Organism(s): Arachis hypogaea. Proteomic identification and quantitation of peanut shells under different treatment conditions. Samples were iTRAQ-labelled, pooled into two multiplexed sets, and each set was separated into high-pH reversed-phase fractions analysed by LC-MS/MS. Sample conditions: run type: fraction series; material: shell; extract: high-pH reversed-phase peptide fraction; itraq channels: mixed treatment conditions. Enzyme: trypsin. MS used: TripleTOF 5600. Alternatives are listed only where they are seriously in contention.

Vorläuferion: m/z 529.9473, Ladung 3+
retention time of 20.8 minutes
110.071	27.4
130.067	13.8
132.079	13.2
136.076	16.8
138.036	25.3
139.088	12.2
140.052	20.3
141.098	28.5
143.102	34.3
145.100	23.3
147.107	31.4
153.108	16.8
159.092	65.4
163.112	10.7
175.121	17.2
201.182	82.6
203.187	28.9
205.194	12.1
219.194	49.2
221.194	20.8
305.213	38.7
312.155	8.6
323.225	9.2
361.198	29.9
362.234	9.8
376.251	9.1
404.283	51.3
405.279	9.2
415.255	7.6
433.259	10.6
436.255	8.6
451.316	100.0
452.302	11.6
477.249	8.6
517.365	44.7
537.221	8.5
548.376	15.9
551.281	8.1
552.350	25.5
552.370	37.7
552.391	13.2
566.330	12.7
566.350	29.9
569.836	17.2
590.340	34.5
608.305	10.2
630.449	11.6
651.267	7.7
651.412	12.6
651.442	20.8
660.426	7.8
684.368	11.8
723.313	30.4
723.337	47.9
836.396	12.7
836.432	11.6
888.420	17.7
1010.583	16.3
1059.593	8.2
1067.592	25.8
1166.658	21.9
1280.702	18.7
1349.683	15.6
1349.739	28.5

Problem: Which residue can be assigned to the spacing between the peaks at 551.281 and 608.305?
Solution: That is a gap of 57.024, so it matches glycine (G) (residue mass 57.021).

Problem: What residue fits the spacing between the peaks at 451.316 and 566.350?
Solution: Gap: 115.034 | Match: aspartate (D) | Residue mass: 115.027

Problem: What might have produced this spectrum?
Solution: (itraq8)-MDGDLWDK(itraq8) (0.99)

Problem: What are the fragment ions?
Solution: immonium W 159.09, intact tag 305.21, y4++ 433.26, b1+ 436.26, y1+ 451.32, b2+ 551.28, y2+ 566.35, b3+ 608.31, b4+ 723.34

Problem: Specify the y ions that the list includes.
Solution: y1, y2 and y4.

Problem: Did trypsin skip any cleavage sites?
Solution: None present.